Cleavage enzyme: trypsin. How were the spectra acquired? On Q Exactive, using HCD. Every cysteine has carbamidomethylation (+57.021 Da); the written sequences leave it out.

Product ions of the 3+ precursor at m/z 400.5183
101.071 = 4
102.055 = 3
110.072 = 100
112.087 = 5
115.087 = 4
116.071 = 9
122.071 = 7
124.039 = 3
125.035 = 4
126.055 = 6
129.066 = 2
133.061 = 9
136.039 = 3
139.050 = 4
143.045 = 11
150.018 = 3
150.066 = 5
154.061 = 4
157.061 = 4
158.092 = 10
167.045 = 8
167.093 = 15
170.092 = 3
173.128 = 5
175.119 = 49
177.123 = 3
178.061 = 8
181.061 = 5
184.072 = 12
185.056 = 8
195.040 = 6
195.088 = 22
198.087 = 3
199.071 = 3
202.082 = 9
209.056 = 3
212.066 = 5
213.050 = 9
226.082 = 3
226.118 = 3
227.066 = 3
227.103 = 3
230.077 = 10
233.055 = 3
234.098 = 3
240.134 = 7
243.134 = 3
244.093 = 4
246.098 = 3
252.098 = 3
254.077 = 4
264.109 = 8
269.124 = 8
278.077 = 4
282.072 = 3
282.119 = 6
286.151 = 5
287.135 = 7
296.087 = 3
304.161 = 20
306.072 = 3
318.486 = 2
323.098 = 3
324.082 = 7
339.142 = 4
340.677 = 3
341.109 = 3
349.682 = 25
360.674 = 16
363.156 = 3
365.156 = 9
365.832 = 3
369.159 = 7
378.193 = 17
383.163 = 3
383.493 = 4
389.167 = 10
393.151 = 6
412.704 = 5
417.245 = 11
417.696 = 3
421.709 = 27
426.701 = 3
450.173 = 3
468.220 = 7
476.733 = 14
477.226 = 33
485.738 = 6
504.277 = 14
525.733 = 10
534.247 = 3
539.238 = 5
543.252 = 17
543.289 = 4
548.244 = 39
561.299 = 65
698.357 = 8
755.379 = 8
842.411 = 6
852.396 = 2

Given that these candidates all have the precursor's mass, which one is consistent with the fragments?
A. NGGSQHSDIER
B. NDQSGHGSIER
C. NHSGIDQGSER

Answer: B

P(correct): 99%
Labelled peaks: 175.119 [y1], 304.161 [y2], 417.245 [y3], 504.277 [y4], 561.299 [y5], 698.357 [y6], 349.682 [y6^2], 755.379 [y7], 378.193 [y7^2], 842.411 [y8], 421.709 [y8^2], 485.738 [y9^2], 543.252 [y10^2], 230.077 [b2], 158.092 [y1-17], 286.151 [y2-18], 287.135 [y2-17], 543.289 [y5-18], 340.677 [y6-18^2], 412.704 [y8-18^2], 476.733 [y9-18^2], 477.226 [y9-17^2], 534.247 [y10-18^2], 212.066 [b2-18], 213.050 [b2-17], 341.109 [b3-17], 202.082 [a2], 167.093 [GH-28 internal], 195.088 [GH internal], 243.134 [IE internal], 244.093 [DQ internal], 264.109 [SGH-18 internal], 282.119 [SGH internal], 339.142 [SGHG internal], 101.071 [imm(Q)], 102.055 [imm(E)], 110.072 [imm(H)], 112.087 [imm(R-17)]